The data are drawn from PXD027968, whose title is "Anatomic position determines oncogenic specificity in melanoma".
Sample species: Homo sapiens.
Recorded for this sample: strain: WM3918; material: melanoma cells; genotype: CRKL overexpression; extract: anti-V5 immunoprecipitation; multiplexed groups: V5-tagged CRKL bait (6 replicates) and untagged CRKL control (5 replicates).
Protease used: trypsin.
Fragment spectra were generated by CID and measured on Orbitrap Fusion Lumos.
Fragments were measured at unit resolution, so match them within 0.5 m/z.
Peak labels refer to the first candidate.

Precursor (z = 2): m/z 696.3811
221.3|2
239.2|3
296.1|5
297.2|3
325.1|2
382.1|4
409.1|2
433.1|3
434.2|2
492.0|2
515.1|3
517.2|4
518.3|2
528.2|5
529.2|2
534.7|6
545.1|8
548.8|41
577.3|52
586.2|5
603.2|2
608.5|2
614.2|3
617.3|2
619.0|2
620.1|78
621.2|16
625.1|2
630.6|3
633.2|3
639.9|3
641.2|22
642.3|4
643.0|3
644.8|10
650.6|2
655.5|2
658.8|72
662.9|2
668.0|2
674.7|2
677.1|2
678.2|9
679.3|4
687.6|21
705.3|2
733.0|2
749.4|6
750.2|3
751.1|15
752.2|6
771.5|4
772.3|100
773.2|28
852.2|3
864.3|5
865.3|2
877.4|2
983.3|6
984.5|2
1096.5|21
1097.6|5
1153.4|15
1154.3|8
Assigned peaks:
m/z 296.1: y3
m/z 409.1: y4
m/z 620.1: y6
m/z 751.1: y7
m/z 864.3: y8
m/z 528.2: b3
m/z 641.2: b4
m/z 772.3: b5
m/z 983.3: b7
m/z 1096.5: b8
m/z 1153.4: b9
m/z 529.2: b3 iso1
m/z 621.2: y6 iso1
m/z 642.3: b4 iso1
m/z 752.2: y7 iso1
m/z 773.2: b5 iso1
m/z 865.3: y8 iso1
m/z 984.5: b7 iso1
m/z 1097.6: b8 iso1
m/z 1154.3: b9 iso1
Match: [+229.1629]-GQILMPNIGYG (0.99)
PTMs: a TMT 6/10/11-plex tag on the N-terminus
Molecular formula: C60[13C]4H103N14[15N]O17S
Theoretical neutral mass: 1390.7482 Da
Mass error: -0.4 ppm
Share of listed intensity explained: 52%
Protein: Large ribosomal subunit protein eL32 (RPL32, P62910)
Organism: Homo sapiens
Termini: one end was not made by the enzyme
Residues the ladder does not order: G1-I3, P6-N7, Y10-G11